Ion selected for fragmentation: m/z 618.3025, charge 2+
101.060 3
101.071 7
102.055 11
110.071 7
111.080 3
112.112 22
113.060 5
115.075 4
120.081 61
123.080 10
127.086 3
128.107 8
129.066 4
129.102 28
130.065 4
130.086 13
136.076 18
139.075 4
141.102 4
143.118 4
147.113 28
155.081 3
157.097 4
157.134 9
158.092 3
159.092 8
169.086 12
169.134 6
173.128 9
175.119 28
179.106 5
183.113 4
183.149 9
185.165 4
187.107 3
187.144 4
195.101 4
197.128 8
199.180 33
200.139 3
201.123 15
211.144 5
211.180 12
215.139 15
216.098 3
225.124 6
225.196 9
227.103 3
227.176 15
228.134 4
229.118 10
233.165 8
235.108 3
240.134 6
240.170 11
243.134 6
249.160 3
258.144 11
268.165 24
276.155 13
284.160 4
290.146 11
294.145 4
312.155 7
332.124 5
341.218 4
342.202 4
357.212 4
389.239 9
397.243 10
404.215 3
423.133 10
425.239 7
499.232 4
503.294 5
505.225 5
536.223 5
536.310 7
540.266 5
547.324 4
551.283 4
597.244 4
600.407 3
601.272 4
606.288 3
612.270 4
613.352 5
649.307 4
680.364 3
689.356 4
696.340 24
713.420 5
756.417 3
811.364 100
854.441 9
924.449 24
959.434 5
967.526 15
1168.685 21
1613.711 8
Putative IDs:
1. [Gln->pyro-Glu]-QSLIDC[Carbamidomethyl]FLEK (prob. 99%)
Modifications: cyclisation to pyroglutamate on the N-terminus and carbamidomethylation on C6 | Error: +0.1 ppm | Cleavages seen: 7 of 9 | Precursor neutral mass: 1234.590 Da | Residues the ladder does not order: Q1-L3
Identified fragments: Imm-Q 101.071; Imm-E 102.055; Imm-F 120.081; y1-H2O 129.102; y1-NH3 130.086; y1 147.113; y2-H2O 258.144; y2 276.155; a3 284.160; b3-H2O 294.145; b3 312.155; LID internal 342.202; y3 389.239; a4 397.243; DC[Carbamidomethyl]F internal 423.133; b4 425.239; y4 536.310; b5 540.266; y5 696.340; y6 811.364; y7 924.449

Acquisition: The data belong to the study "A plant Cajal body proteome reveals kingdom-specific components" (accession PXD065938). The sample under study is from Nicotiana benthamiana. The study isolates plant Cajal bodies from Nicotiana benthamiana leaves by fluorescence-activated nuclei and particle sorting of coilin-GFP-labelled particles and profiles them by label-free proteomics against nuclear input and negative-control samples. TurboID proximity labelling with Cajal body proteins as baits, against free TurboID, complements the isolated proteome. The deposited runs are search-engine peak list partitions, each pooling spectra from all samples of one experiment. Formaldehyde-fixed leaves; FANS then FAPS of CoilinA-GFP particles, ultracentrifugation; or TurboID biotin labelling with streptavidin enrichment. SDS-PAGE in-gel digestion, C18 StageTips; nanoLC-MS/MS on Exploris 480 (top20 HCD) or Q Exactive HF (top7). Recorded for this sample: material: leaf nuclear fractions and isolated Cajal bodies; extract: fluorescence-activated sorted nuclei and particles, crosslink reversed; method: label-free, Orbitrap Exploris 480, top20 HCD; pooled peak list. Proteins were subjected to digestion with trypsin. Peaks come from MaxQuant's processed lists, in which most multiply charged fragments are given as 1+.